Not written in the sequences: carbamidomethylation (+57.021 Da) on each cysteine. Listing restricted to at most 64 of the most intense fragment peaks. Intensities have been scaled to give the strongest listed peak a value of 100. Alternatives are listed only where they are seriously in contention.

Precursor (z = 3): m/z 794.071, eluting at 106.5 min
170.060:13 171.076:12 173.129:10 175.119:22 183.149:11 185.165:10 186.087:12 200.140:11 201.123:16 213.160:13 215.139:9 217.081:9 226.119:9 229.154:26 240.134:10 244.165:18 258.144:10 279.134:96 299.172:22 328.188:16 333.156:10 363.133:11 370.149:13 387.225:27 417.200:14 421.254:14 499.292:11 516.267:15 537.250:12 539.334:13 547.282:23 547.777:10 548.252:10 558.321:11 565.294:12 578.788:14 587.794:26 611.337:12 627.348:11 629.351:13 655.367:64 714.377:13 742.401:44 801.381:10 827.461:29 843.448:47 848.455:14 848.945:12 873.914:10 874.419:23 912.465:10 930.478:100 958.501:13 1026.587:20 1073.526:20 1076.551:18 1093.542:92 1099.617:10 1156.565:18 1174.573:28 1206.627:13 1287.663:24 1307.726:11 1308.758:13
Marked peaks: 930.478 (y_8), 1093.542 (y_9), 655.367 (y_5), 843.448 (y_7), 742.401 (y_6), 827.461 (b_7), 1174.573 (b_10), 587.794 (b_10++), 1287.663 (b_11), 547.282 (y_9++), 175.119 (y_1), 1073.526 (b_9), 1156.565 (b_10-H2O), 328.188 (y_5++), 201.123 (int(SL)), 578.788 (b_10-H2O++), 421.254 (y_3), 1206.627 (y_10), 958.501 (b_8), 714.377 (b_6), 558.321 (y_4), 627.348 (b_5), 499.292 (b_4), 173.129 (int(SL-CO)), 240.134 (b_2-H2O), 258.144 (b_2), 912.465 (y_8-H2O), 217.081 (int(DT)), 215.139 (int(TL))
Putative peptide: KEQLQSLMDTLYSTSPHFVR
Est. probability: 0.99
Modifications: none
Elemental formula: C105H166N28O33S
Calculated monoisotopic mass: 2379.1893 Da
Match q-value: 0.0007
Source protein: Myosin motor domain-containing protein (NEMVEDRAFT_v1g4553, A7RUF9)
Location: 121-140
Protein's organism: Nematostella vectensis
Neutral mass: 2379.191 Da
Termini: one end was not made by the enzyme
Order taken from the database: K1-E2, Q3-L4, F18-V19

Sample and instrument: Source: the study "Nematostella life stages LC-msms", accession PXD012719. Sample source (organism): Nematostella vectensis. The protease here was trypsin. Fragmentation by HCD; spectra measured on Q Exactive.